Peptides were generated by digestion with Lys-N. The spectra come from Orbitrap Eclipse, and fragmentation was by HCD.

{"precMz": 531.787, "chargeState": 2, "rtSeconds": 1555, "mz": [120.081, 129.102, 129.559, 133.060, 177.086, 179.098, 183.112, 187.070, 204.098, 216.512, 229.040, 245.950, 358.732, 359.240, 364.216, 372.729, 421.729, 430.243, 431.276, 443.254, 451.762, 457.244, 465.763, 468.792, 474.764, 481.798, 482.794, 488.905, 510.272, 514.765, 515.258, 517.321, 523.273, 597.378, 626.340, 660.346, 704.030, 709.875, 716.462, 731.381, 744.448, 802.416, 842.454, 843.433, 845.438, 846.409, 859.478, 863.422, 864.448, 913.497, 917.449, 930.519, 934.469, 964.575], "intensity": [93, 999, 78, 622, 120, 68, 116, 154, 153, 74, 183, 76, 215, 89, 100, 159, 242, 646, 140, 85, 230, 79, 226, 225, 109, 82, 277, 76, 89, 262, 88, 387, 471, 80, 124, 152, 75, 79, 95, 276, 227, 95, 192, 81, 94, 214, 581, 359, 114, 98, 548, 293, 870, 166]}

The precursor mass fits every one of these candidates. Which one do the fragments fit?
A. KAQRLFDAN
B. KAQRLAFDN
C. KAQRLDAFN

Best fit: A
b and y ions that find a matching peak: 11 for A, 6 for B and 6 for C.

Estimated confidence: secure
Interpreted peaks: y1 (133.060), y2 (204.098), y7 (863.422), y8 (934.469), b5 (597.378), b6 (744.448), b6²⁺ (372.729), b7 (859.478), b7²⁺ (430.243), b8 (930.519), b8²⁺ (465.763), y2-NH3 (187.070), y7-H2O (845.438), y7-NH3 (846.409), y8-NH3 (917.449), b2-NH3 (183.112), b6-NH3²⁺ (364.216), b7-NH3 (842.454), b7-NH3²⁺ (421.729), b8-NH3 (913.497), b8-NH3²⁺ (457.244), precursor-NH3²⁺ (523.273), imm F (120.081)